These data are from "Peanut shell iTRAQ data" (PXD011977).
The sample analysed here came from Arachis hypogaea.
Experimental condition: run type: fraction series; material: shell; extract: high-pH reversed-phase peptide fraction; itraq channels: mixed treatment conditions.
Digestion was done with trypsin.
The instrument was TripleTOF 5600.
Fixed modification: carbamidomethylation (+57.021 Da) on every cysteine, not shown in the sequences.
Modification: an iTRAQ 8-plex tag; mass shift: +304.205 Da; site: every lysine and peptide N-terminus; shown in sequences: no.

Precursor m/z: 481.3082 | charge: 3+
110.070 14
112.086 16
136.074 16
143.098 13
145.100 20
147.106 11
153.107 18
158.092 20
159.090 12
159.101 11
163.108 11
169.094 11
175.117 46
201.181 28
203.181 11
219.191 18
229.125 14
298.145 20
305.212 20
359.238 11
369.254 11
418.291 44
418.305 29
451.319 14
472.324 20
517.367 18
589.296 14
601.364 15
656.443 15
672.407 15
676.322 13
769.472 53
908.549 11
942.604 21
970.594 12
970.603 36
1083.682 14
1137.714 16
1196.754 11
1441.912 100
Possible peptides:
1) LVRPAEILAR | 0.99
Theoretical neutral mass: 1440.9083 Da
Matched intensity: 61%
Bond coverage: 9 of 9
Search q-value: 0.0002
Peak labels:
112.086 imm(R-17)
158.092 y1-17
175.117 y1
229.125 y2-17
305.212 tag ion
359.238 y3
418.291 b1
472.324 y4
517.367 b2
601.364 y5
656.443 b3-17
672.407 y6
769.472 y7
908.549 y8-17
942.604 a6
970.603 b6
1083.682 b7
1196.754 b8
1441.912 precursor